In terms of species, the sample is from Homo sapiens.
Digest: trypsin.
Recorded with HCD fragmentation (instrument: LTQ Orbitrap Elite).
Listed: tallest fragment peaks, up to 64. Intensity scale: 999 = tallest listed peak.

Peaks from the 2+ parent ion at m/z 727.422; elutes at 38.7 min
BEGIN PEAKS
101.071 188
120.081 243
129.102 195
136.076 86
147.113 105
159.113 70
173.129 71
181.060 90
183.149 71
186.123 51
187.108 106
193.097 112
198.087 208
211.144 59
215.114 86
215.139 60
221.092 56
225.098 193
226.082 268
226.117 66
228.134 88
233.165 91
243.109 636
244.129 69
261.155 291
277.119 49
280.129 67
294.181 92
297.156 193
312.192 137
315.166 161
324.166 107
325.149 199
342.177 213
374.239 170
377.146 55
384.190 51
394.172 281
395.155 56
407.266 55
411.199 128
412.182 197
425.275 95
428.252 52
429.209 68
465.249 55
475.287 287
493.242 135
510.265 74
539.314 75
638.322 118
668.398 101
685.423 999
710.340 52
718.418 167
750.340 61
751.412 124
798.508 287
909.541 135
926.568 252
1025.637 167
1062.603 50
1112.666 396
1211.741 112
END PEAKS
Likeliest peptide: QNVSVQLPITLNK - confident, 99%
Modified residues: none; Elemental formula: C64H112N18O20; Theoretical neutral mass: 1452.8300 Da; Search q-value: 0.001; Specificity: one end was not made by the enzyme
Peak identities:
  685.42 y6
  243.11 b2
  1112.67 y10
  261.16 y2
  798.51 y7
  475.29 y4
  226.08 b2-NH3
  926.57 y8
  342.18 b3
  325.15 b3-NH3
  412.18 b4-NH3
  129.10 y1-H2O
  225.10 b2-H2O
  297.16 int. SVQ-H2O
  101.07 a1
  374.24 y3
  718.42 prec-H2O++
  1025.64 y9
  315.17 int. SVQ
  312.19 int. PIT
  909.54 y8-NH3
  411.20 b4-H2O
  751.41 b7-H2O
  638.32 b6-H2O
  1211.74 y11
  324.17 b3-H2O
  187.11 int. VS
  147.11 y1
  668.40 y6-NH3
  425.28 int. LPIT
  294.18 int. PIT-H2O
  228.13 int. VQ
  215.11 a2
  510.27 b5-H2O
  183.15 int. LP-CO
  159.11 int. VS-CO
  244.13 y2-NH3
  429.21 b4
  215.14 int. IT
  211.14 int. LP
  428.25 int. SVQL
  1062.60 b10-H2O